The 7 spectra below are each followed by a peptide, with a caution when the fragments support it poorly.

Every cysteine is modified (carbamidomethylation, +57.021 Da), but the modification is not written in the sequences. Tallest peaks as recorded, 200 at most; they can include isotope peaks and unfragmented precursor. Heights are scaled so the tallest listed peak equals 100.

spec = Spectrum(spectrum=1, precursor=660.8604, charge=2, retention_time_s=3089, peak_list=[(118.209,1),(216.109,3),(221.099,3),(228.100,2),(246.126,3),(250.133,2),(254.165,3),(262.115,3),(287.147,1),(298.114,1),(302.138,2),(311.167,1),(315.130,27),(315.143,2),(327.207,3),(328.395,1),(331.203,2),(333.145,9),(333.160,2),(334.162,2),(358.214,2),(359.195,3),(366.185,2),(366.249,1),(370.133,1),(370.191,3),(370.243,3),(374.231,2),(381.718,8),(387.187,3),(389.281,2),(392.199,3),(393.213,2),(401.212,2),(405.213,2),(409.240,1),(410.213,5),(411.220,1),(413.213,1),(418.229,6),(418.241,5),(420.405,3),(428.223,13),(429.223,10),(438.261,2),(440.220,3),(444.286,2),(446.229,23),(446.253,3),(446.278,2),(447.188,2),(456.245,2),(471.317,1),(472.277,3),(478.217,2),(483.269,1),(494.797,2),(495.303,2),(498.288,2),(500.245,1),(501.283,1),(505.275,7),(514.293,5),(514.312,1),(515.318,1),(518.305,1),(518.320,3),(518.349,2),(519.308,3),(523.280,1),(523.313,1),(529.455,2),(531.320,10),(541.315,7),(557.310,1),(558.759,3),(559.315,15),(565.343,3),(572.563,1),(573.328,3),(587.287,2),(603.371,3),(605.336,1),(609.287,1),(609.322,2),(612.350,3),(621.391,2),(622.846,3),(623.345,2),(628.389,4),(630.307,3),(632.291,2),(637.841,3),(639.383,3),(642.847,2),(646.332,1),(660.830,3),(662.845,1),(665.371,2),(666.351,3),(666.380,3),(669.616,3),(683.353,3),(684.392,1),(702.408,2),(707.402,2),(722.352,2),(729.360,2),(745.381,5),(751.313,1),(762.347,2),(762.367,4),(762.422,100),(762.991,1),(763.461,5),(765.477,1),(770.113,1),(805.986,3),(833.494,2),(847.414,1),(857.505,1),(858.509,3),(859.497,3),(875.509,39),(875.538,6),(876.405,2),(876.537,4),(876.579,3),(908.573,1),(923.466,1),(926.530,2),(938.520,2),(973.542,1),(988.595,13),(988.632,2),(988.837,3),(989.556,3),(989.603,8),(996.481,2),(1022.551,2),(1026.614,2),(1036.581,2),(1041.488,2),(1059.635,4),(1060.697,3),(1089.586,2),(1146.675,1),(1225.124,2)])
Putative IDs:
  SSSAILPFLETR (90%)
Formula: C59H97N15O19
Calculated monoisotopic mass: 1319.7085 Da
Mass error: -1.7 ppm
Annotation: b4-H2O = 315.130 | b4 = 333.145 | int. LPF = 358.214 | int. SSAI = 359.195 | y6 2+ = 381.718 | y3 = 405.213 | b5-H2O = 428.223 | y7 2+ = 438.261 | b5 = 446.229 | y8 2+ = 494.797 | y8 2+ M+1 = 495.303 | y4 = 518.305 | a6 = 531.320 | b6 = 559.315 | y5 = 665.371 | y6 = 762.422 | y7-H2O = 857.505 | y7 = 875.509 | y8 = 988.595 | y9 = 1059.635 | y10 = 1146.675

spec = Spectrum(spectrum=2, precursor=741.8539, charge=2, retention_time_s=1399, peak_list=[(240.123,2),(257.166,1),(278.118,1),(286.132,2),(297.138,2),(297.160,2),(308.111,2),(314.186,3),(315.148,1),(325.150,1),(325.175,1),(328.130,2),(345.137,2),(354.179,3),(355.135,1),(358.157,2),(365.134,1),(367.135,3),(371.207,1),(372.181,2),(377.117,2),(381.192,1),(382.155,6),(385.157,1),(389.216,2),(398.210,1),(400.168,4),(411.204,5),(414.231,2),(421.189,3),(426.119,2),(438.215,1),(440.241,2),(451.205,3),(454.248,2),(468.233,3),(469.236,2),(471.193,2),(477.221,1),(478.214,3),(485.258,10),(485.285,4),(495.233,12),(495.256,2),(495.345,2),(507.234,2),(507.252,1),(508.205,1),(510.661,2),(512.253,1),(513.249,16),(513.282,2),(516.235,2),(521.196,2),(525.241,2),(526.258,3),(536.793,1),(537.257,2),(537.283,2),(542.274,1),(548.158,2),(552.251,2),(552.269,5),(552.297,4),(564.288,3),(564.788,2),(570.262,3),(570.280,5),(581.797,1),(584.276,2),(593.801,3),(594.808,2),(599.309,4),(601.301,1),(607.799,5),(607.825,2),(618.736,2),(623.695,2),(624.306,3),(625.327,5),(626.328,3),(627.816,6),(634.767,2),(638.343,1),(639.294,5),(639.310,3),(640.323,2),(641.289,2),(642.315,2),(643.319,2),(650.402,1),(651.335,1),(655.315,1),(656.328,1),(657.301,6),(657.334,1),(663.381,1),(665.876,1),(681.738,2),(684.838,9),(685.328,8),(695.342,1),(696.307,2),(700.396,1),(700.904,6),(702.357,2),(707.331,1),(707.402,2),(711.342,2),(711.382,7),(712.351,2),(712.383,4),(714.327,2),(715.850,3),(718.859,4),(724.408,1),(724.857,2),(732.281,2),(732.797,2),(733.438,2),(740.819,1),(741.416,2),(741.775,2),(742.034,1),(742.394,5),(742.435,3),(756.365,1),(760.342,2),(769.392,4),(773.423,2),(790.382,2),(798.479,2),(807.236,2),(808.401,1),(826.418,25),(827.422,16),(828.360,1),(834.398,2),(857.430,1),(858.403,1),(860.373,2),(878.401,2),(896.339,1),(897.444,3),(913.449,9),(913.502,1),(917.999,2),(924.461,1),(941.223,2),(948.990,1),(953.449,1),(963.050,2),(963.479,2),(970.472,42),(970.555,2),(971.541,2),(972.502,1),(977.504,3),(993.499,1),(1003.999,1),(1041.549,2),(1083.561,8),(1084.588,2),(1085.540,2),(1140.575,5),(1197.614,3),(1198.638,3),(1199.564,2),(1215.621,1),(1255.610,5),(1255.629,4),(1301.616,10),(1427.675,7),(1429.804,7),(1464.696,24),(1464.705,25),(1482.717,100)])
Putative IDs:
  FDHLSGMTVNSFK (65%)
  FDHLGSMTVNSFK (25%)
Annotation for the leading candidate: b3-H2O = 382.155 | b3 = 400.168 | y9-NH3 2+ = 477.221 | b4-H2O = 495.233 | y4 = 495.256 | b4 = 513.249 | y10 2+ = 542.274 | b6-H2O = 639.294 | b6 = 657.301 | y7-H2O = 808.401 | y7 = 826.418 | y7 M+1 = 827.422 | y9-NH3 = 953.449 | y9 = 970.472 | y10 = 1083.561 | p = 1482.717

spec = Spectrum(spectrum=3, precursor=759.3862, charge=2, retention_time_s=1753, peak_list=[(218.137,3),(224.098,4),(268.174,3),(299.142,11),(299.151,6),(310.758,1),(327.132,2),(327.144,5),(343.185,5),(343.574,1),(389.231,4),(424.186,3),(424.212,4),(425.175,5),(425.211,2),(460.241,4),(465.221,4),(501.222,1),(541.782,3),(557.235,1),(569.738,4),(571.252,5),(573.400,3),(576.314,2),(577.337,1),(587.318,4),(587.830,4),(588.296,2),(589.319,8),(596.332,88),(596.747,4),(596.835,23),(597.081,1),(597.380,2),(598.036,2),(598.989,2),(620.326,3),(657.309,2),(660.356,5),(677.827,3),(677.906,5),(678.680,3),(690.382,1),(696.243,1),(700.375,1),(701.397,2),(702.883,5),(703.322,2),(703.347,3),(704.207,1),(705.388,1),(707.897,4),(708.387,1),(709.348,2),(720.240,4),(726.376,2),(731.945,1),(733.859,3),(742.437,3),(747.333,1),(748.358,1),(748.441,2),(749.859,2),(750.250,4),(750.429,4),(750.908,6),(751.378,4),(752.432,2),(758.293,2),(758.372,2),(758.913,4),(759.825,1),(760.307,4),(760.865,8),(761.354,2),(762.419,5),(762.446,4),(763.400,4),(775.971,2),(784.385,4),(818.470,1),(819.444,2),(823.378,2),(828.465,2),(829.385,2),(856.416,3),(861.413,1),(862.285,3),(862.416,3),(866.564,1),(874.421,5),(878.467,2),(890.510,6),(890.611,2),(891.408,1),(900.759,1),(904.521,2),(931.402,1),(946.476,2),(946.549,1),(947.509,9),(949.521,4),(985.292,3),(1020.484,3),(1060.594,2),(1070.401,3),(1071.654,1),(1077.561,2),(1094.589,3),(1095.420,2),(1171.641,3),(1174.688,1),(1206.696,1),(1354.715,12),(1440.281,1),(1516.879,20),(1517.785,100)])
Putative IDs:
  YYPFGKGSGSEVVK (90%)
Formula: C71H104N16O21
Calculated monoisotopic mass: 1516.7562 Da
Mass error: +1.1 ppm
Annotation: a2 = 299.142 | b2 = 327.132 | b3 = 424.186 | b4 = 571.252 | y12-H2O 2+ = 587.318 | y12 2+ = 596.332 | y12 2+ M+1 = 596.835 | b13-NH3 2+ = 677.827 | y7 = 705.388 | y9 = 890.510 | y10 = 947.509 | y11-NH3 = 1077.561 | y11 = 1094.589 | y13 = 1354.715

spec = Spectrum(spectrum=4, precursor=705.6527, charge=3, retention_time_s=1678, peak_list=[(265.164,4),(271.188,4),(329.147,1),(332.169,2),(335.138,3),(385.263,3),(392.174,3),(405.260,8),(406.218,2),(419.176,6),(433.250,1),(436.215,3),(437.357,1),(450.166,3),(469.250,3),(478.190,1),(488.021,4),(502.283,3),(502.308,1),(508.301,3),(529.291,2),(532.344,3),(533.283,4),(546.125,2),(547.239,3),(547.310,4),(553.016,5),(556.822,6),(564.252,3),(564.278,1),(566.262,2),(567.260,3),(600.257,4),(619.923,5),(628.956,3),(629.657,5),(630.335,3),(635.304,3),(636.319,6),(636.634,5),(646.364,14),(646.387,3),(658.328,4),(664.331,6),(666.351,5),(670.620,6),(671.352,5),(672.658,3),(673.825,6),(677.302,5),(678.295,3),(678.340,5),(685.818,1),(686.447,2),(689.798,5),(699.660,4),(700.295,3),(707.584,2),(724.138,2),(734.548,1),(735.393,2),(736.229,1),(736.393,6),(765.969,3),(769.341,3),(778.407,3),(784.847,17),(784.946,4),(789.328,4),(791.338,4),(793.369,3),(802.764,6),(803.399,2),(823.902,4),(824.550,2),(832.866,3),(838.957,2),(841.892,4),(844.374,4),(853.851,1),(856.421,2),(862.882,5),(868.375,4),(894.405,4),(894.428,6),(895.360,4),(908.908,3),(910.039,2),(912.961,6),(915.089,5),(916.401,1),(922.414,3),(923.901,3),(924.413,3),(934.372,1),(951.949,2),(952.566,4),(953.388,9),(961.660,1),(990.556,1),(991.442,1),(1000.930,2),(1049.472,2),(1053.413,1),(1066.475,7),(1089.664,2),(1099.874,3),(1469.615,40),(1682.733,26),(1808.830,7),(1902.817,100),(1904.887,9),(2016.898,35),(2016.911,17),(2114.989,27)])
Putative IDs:
  VLGYNVDCKGDCVAQCTR (90%)
Formula: C85H139N27O30S3
Calculated monoisotopic mass: 2113.9343 Da
Mass error: +0.9 ppm
Annotation: int. GYN = 335.138 | y3-NH3 = 419.176 | b4 = 433.250 | b5-H2O = 529.291 | y4-NH3 = 547.239 | y5 = 635.304 | b6 = 646.364 | p-H2O 3+ = 699.660 | y13 2+ = 784.847 | y14-H2O 2+ = 832.866 | y7 = 894.405 | y12 = 1469.615 | y14 = 1682.733 | y16 = 1902.817

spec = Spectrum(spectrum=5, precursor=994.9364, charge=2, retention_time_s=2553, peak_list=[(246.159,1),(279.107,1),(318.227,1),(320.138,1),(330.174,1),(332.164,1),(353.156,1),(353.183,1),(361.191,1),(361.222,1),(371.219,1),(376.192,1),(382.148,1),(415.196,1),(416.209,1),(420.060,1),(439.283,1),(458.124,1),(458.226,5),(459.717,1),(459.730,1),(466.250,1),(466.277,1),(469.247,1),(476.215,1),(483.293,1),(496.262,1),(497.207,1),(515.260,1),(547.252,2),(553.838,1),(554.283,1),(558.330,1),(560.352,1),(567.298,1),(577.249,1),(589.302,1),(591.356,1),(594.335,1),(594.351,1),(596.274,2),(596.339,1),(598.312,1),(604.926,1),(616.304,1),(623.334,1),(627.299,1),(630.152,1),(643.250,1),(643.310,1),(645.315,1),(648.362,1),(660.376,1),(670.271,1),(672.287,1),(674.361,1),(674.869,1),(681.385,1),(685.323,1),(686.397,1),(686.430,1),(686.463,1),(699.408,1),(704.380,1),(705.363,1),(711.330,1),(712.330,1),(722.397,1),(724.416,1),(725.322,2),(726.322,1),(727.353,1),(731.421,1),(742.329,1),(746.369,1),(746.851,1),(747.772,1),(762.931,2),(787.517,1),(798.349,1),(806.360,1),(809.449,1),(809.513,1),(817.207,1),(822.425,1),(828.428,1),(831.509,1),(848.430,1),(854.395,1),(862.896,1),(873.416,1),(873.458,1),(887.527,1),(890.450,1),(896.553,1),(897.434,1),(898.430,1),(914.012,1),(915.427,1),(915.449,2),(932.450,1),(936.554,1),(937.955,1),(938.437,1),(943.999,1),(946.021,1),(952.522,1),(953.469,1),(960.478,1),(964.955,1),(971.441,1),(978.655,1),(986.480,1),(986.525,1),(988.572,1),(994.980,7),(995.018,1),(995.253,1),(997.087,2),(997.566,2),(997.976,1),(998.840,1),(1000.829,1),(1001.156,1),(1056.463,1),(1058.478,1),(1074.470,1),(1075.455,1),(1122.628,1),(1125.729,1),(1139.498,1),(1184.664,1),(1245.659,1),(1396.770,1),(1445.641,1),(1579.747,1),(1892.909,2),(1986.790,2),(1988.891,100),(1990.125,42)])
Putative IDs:
  DYAFVEFSDPRDADDAR (90%)
Formula: C86H121N23O32
Calculated monoisotopic mass: 1987.8548 Da
Mass error: +1.7 ppm
Annotation: y2 = 246.159 | y3 = 361.191 | y8 2+ = 458.226 | y4 = 476.215 | b4 = 497.207 | y5 = 547.252 | b5 = 596.274 | b6 = 725.322 | b6 M+1 = 726.322 | y13 2+ = 746.851 | b7-H2O = 854.395 | y8-H2O = 897.434 | y8-H2O M+1 = 898.430 | y8 = 915.427 | b9 = 1074.470 | p = 1988.891

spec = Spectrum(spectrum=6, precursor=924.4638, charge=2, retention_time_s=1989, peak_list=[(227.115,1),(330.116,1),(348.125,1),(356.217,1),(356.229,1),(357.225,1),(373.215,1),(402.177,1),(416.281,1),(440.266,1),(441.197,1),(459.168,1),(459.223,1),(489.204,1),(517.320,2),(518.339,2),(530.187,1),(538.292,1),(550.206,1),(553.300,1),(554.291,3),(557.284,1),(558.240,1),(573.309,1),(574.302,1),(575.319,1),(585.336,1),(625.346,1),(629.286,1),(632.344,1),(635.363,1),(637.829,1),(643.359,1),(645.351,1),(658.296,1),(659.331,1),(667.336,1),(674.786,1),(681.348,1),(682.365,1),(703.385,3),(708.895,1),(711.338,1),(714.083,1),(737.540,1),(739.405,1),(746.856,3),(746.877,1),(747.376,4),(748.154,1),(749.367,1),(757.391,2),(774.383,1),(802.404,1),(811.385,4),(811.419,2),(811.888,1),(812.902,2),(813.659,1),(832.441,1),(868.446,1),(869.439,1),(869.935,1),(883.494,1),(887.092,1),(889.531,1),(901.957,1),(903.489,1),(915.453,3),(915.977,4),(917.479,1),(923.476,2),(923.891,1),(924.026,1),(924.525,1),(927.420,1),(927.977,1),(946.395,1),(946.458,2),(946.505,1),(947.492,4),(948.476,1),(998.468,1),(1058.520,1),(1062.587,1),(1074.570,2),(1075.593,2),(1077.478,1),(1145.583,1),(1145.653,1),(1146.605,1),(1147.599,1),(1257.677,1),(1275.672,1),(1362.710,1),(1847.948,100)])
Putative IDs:
  LLEMSEAKNEADTLQR (90%)
Formula: C76H130N22O29S
Calculated monoisotopic mass: 1846.9095 Da
Mass error: +1.9 ppm
Annotation: b3 = 356.217 | y4 = 517.320 | y10 2+ = 573.309 | b5 = 574.302 | y5 = 632.344 | y11 2+ = 637.829 | y12 2+ = 681.348 | y6 = 703.385 | y13 2+ = 746.856 | b7 = 774.383 | y14 2+ = 811.385 | y14 2+ M+1 = 811.888 | y7 = 832.441 | p-H2O 2+ = 915.453 | y8 = 946.458 | y9 = 1074.570 | b10 = 1145.583 | p = 1847.948

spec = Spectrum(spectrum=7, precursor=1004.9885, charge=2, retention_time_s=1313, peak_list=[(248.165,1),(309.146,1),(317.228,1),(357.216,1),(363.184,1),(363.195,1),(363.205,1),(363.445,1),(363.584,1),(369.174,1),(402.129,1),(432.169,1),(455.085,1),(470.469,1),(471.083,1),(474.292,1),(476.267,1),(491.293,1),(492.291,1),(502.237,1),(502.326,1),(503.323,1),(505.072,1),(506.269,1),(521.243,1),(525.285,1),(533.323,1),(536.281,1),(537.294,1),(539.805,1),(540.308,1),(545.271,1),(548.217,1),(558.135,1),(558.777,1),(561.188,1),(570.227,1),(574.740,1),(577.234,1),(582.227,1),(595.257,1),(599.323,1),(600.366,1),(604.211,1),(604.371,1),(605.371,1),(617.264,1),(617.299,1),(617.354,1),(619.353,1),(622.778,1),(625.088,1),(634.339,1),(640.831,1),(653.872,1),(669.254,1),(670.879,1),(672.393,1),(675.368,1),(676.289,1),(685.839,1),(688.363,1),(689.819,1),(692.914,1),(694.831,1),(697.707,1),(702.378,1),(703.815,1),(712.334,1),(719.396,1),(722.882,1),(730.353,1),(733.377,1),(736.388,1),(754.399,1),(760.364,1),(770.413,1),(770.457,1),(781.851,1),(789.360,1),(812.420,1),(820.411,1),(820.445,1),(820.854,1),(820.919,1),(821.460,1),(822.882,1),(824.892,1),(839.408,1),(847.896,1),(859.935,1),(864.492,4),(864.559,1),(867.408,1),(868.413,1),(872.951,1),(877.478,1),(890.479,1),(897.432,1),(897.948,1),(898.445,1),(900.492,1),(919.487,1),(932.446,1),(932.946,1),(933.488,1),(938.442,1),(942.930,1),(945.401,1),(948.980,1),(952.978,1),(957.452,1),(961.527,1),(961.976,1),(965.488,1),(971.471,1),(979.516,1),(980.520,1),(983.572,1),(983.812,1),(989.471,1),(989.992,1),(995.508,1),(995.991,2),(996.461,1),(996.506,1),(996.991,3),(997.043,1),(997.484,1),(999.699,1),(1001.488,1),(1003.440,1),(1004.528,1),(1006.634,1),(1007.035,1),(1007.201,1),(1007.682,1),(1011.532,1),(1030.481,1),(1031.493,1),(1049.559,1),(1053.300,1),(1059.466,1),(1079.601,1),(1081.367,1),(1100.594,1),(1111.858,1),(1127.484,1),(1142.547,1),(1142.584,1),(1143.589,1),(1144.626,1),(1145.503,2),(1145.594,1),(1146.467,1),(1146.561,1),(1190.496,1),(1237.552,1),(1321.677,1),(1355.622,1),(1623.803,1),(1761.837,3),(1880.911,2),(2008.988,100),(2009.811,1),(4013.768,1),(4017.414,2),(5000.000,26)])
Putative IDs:
  SKGDNDLHYDPYIKDTK (90%)
Formula: C88H133N23O31
Calculated monoisotopic mass: 2007.9538 Da
Mass error: +4.3 ppm
Annotation: y2 = 248.165 | y3 = 363.195 | y4 = 491.293 | b5 = 502.237 | y5 = 604.371 | b6 = 617.264 | y11-NH3 2+ = 688.363 | b7-H2O = 712.334 | b7 = 730.353 | a8 = 839.408 | y7 = 864.492 | b8 = 867.408 | b8 M+1 = 868.413 | y15 2+ = 897.432 | y16-NH3 2+ = 952.978 | y8 = 979.516 | p-H2O 2+ = 995.991 | b9 = 1030.481 | b10-H2O = 1127.484 | y9 = 1142.584 | y9 M+1 = 1143.589 | b10 = 1145.503 | b15 = 1761.837 | p = 2008.988

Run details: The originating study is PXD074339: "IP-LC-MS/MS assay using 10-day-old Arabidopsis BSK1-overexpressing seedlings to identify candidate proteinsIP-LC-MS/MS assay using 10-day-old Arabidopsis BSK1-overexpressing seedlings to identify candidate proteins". The biological source of the sample is Arabidopsis thaliana. Experimental condition: material: seedlings; time: 10 days; extract: anti-GFP immunoprecipitation. The enzyme used for digestion was trypsin. Spectra were acquired by CID fragmentation; the instrument was timsTOF Pro.